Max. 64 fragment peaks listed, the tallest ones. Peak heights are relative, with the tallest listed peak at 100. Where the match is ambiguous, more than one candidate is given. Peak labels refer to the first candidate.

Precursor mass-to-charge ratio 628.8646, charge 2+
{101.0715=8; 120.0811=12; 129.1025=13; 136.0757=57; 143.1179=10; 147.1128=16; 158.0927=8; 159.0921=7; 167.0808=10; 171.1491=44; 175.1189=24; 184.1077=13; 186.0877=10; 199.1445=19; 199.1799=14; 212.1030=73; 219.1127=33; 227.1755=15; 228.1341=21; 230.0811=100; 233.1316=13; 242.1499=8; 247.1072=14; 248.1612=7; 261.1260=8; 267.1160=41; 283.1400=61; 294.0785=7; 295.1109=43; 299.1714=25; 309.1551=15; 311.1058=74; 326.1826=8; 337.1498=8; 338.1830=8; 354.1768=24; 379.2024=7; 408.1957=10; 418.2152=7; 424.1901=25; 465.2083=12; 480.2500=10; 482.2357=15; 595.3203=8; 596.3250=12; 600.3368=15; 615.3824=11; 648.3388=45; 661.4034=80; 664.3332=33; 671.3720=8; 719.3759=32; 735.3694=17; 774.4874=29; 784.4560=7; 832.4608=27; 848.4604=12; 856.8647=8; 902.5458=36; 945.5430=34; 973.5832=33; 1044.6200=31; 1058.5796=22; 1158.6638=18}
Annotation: 175.12 y1; 338.18 y2; 661.40 y5; 774.49 y6; 902.55 y7; 973.58 y8; 1044.62 y9; 1158.66 y10; 212.10 b2; 283.14 b3; 354.18 b4; 482.24 b5; 595.32 b6; 158.09 y1-NH3; 337.15 b4-NH3; 465.21 b5-NH3; 184.11 a2; 326.18 a4; 101.07 imm(Q); 136.08 imm(Y); 596.33 b6 iso1
Putative IDs:
1) PNAAQLPIIYR at M+1 [90%]
Modified residues: none | Chemical formula: C58H94N16O15 | Intensity explained: 38% | Bond coverage: 8 of 10 | Precursor neutral mass: 1255.715 Da (M+1 peak)
Probably co-isolated: YM[Oxidation]ILAPATMTK (2+), giving 147.11 y1; 248.16 y2; 311.11 b2; 379.20 y3; 424.19 b3; 480.25 y4; 648.34 y6; 719.38 y7; 832.46 y8; 945.54 y9

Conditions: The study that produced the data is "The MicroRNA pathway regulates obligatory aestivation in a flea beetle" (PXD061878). The sample was sourced from Psylliodes chrysocephalus. Recorded for this sample: material: whole body, adult females (pool of 4). Enzyme: trypsin. Measured on Q Exactive (HCD).